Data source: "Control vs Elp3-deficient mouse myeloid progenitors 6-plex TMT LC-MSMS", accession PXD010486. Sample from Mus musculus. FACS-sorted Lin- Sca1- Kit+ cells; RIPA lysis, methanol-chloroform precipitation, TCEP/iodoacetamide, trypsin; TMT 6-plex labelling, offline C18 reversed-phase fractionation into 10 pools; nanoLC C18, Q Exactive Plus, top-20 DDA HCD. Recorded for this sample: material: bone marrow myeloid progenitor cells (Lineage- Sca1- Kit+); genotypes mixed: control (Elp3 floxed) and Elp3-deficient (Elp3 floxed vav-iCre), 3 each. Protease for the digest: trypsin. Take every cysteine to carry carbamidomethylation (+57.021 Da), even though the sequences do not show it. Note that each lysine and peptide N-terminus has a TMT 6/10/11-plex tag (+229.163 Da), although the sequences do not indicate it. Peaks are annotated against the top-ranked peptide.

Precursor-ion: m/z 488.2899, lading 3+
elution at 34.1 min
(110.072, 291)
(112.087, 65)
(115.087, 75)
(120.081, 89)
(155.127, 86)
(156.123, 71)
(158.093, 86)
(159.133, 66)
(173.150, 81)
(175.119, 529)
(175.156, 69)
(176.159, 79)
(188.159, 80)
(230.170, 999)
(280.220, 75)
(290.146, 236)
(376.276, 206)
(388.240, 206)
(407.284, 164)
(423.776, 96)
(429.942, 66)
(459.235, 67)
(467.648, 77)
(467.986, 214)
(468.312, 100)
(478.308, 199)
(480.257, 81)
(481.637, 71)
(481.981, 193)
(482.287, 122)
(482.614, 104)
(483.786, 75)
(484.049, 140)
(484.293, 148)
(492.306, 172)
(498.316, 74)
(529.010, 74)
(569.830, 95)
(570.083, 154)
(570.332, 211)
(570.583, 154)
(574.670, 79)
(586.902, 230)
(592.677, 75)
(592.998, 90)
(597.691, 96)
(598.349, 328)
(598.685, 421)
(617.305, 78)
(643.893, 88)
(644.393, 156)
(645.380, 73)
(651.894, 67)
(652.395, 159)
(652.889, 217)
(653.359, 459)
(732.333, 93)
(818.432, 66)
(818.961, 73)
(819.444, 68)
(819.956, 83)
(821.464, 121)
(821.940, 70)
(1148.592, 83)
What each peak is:
ion	m/z
y1 +R	175.119
y4 +FTG	480.257
b4++	423.776
b5++ +H	492.306
y1-NH3	158.093
p-H2O+++	482.287
p-NH3+++	482.614
imm H	110.072
imm R-NH3	112.087
imm F	120.081
intact tag	230.170
Top candidate: KSATHFTGR (0.90)
Modified residues: only the fixed ones
Molecular formula: C59[13C]8H109N17[15N]2O17
Matched intensity: 28%
Neutral mass: 1461.848 Da
Order not shown by the fragments: K1-T4, F6-G8